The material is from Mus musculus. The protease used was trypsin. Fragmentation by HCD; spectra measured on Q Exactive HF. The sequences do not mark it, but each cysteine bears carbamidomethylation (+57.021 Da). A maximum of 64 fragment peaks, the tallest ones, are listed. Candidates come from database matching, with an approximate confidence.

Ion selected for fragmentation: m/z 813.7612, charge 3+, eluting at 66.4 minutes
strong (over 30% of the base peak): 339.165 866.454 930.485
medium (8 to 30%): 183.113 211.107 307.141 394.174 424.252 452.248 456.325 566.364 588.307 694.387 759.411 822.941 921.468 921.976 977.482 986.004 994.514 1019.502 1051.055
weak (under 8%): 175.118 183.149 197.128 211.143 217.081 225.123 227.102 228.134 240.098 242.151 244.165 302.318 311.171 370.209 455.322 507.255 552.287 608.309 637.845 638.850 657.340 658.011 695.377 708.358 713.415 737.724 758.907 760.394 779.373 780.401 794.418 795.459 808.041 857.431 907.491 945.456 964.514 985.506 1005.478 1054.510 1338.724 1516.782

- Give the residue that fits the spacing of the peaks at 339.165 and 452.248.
  Delta = 113.083; match: leucine or isoleucine (L/I) (residue mass 113.084).

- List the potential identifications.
  [Gln->pyro-Glu]-QVQLQQSGAELVRPGASVTLSCK, 99%

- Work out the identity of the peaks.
  307.14 → y2
394.17 → y3
507.26 → y4
608.31 → y5
794.42 → y7
1019.50 → y10
588.31 → y11 2+
637.85 → y12 2+
694.39 → y13 2+
758.91 → y14 2+
822.94 → y16 2+
866.45 → y17 2+
930.49 → y18 2+
994.51 → y19 2+
1051.06 → y20 2+
211.11 → b2
339.17 → b3
452.25 → b4
708.36 → b6
759.41 → b14 2+
921.47 → y18-H2O 2+
921.98 → y18-NH3 2+
985.51 → y19-H2O 2+
986.00 → y19-NH3 2+
907.49 → b18-H2O 2+
183.11 → a2
311.17 → a3
424.25 → a4
228.13 → int(VQ)
242.15 → int(QL)
370.21 → int(QLQ)

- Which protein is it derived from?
  Anti-HIV fusion peptide monocolonal anitbody heavy chain vFP7.03 (A0A2S0DFH7), residues 1 to 23; number of other genes with the same peptide: 6.